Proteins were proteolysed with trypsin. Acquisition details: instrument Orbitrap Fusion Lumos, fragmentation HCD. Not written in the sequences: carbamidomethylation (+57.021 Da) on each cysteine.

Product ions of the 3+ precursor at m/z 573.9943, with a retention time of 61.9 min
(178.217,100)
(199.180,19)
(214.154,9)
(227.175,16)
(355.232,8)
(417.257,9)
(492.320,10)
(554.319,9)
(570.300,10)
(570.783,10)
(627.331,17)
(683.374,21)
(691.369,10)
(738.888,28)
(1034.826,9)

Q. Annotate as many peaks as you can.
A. 199.180 -> a2; 227.175 -> b2; 355.232 -> b3; 417.257 -> y2; 554.319 -> y3; 570.300 -> y8++; 683.374 -> y10++; 691.369 -> y4; 738.888 -> y11-NH3++

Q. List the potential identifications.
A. ILQLLAETFHHK[GG]R - confident

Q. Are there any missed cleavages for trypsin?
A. No missed sites.